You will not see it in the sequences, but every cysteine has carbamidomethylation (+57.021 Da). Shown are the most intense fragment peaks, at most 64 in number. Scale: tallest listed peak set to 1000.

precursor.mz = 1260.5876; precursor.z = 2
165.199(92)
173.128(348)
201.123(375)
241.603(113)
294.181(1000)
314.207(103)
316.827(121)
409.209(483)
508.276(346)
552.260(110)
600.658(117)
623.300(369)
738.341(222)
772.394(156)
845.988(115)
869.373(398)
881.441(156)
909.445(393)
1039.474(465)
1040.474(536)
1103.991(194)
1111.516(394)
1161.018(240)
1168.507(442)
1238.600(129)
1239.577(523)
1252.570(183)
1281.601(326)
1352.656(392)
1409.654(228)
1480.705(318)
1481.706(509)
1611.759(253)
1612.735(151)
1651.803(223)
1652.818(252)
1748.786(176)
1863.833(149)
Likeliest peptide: TVLSANADHMAQIEGLMDDVDFK, probability 99%
Calculated mass: 2519.1672 Da
Error: -2.6 ppm
Share of listed intensity explained: 88%
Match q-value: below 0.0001
Organism: Homo sapiens
Order not fixed by the main ion series: T1-V2, S4-A7, G15-L16, F22-K23
Marked peaks:
165.199(92) "?"
173.128(348) "a2"
201.123(375) "b2"
241.603(113) "?"
294.181(1000) "y2"
314.207(103) "b3"
316.827(121) "?"
409.209(483) "y3"
508.276(346) "y4"
552.260(110) "?"
600.658(117) "?"
623.300(369) "y5"
738.341(222) "y6"
772.394(156) "b8"
845.988(115) "?"
869.373(398) "y7"
881.441(156) "a9"
909.445(393) "b9"
1039.474(465) "y9"
1040.474(536) "b10"
1103.991(194) "y20 2+"
1111.516(394) "b11"
1161.018(240) "?"
1168.507(442) "y10"
1238.600(129) "?"
1239.577(523) "b12"
1252.570(183) "?"
1281.601(326) "y11"
1352.656(392) "b13"
1409.654(228) "y12"
1480.705(318) "y13"
1481.706(509) "b14"
1611.759(253) "y14"
1612.735(151) "?"
1651.803(223) "b16"
1652.818(252) "b16 isotope"
1748.786(176) "y15"
1863.833(149) "y16"

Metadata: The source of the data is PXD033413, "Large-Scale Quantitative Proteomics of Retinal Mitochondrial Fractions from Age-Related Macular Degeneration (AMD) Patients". Organism: Homo sapiens. Experimental condition: material: retinal pigment epithelium, organelle-enriched fraction; clinical group: early AMD (Minnesota Grading System stage 2). Proteins were proteolysed with trypsin. The instrument used was Orbitrap Fusion Lumos.